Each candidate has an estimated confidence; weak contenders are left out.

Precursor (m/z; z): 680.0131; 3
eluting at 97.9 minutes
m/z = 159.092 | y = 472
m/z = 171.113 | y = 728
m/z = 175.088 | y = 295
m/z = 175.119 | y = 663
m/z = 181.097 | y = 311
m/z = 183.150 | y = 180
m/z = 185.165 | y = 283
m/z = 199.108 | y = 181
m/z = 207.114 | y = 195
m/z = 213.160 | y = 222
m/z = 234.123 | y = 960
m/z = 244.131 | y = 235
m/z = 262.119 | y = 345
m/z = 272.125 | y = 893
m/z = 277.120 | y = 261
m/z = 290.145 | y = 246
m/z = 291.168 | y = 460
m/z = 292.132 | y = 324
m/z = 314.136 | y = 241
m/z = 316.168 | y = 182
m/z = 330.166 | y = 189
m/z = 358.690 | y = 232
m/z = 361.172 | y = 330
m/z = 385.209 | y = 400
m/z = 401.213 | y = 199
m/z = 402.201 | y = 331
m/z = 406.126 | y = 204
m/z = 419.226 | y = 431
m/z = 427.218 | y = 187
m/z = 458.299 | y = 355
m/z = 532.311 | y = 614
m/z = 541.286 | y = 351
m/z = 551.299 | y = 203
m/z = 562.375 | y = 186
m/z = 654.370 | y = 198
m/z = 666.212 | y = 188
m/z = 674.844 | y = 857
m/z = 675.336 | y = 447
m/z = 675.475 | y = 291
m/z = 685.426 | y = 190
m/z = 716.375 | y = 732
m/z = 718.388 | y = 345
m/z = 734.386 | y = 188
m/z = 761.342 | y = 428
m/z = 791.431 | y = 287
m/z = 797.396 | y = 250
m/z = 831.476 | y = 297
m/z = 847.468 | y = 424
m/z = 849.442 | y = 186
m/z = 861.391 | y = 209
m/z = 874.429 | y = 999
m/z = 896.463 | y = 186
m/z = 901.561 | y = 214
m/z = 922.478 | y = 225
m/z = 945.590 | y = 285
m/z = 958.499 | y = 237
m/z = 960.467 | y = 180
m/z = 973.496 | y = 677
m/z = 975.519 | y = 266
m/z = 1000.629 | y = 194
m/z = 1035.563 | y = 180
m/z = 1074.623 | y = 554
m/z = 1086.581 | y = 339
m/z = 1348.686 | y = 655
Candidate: NFLDTVPTDIMHLHTQR 99%
Monoisotopic mass: 2037.0102 Da | Intensity explained: 24% | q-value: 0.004 | Order not shown by the fragments: N1-F2, L3-V6, P7-D9, H14-Q16
What each peak is: y1 = 175.119 | a2 = 234.123 | b2 = 262.119 | internal-PTD = 314.136 | internal-LDT = 330.166 | internal-PTDI = 427.218 | y4 = 541.286 | y5 = 654.370 | y11^2 = 674.844 | y6 = 791.431 | y7 = 922.478 | y8 = 1035.563 | y11 = 1348.686
Probably mixed in: DGVLVINIEDDR (2+, m/z 679.35): b3 = 272.125 | y2 = 290.145 | b4 = 385.209 | y6 = 761.342 | y7 = 874.429 | y8 = 973.496 | y9 = 1086.581

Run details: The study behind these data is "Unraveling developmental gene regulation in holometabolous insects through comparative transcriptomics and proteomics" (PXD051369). The sample was prepared from Bombyx mori. Conditions of this sample: material: whole animal; time: egg, freshly laid (white); stage: egg. Digest: trypsin. Setup: Orbitrap Exploris 480, HCD.